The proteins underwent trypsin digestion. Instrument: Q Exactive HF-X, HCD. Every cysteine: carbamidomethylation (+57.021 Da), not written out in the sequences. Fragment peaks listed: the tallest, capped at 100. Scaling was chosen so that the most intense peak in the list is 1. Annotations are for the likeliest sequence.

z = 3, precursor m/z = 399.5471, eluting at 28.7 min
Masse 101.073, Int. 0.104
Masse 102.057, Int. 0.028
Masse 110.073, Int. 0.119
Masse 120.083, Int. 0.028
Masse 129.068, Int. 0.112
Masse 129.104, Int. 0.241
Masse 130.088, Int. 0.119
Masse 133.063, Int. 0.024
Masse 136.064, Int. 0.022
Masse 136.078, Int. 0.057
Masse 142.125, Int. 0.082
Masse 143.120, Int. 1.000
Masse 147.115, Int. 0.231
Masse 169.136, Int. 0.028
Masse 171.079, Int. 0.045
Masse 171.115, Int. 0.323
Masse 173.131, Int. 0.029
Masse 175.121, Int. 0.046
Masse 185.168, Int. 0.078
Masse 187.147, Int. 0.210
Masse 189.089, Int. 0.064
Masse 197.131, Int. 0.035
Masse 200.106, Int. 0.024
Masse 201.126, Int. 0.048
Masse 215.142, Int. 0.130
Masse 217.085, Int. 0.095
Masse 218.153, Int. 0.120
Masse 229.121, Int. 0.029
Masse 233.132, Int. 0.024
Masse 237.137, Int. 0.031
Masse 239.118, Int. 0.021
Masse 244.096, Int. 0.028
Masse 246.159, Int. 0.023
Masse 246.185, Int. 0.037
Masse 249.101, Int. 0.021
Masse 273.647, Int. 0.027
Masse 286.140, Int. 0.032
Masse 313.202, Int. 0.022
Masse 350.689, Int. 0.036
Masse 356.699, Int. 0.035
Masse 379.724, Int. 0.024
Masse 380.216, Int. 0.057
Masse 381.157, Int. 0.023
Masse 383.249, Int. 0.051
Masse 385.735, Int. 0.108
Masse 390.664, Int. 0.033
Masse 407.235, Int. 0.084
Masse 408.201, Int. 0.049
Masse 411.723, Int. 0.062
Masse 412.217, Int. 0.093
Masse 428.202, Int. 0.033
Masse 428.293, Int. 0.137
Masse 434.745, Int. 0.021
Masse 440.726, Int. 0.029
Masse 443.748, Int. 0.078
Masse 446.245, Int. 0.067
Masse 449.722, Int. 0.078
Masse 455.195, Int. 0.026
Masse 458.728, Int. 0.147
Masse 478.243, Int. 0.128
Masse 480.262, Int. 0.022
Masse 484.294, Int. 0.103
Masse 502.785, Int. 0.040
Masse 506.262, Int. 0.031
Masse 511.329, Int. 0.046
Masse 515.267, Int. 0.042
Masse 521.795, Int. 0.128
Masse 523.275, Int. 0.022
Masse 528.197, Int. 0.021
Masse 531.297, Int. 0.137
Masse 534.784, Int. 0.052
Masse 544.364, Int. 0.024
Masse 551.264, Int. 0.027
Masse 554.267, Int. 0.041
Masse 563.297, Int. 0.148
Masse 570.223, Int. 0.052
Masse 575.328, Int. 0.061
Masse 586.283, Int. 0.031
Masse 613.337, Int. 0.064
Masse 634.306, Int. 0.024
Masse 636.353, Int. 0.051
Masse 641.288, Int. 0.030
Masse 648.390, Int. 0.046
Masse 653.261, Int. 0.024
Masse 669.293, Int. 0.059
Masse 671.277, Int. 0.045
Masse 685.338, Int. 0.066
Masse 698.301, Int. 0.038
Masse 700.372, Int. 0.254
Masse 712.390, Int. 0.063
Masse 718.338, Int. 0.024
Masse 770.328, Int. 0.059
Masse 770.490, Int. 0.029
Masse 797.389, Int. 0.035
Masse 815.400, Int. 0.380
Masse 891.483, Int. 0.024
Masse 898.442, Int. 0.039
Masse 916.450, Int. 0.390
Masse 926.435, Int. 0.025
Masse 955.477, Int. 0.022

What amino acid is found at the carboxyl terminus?
K = lysine.

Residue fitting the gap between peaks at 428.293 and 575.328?
The gap amounts to 147.035; the matching residue is methionine (M) with oxidation at residue mass 147.035.

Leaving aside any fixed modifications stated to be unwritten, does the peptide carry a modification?
Yes. On the peptide: oxidation on M7.

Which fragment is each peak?
129.104 -> y1-H2O; 147.115 -> y1; 563.297 -> y10(2+); 531.297 -> y10-CH4SO(2+); 428.293 -> y4; 478.243 -> y8(2+); 218.153 -> y2; 110.073 -> H immonium; 130.088 -> y1-NH3; 129.068 -> b2; 101.073 -> a2; 412.217 -> y7-NH3(2+); 446.245 -> y8-CH4SO(2+); 712.390 -> y6; 575.328 -> y5; 534.784 -> y9(2+); 201.126 -> y2-NH3; 511.329 -> y5-CH4SO; 648.390 -> y6-CH4SO; 502.785 -> y9-CH4SO(2+); 356.699 -> y6(2+); 891.483 -> y8-CH4SO; 381.157 -> int DQH; 955.477 -> y8; 528.197 -> int DQHM[+15.9949]

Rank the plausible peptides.
AGLDQHM[+15.9949]PLAK (prob. 99%)

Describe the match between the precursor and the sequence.
The theoretical value, m/z 399.5413, yields a relative error of +14.6 ppm.

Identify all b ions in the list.
b2.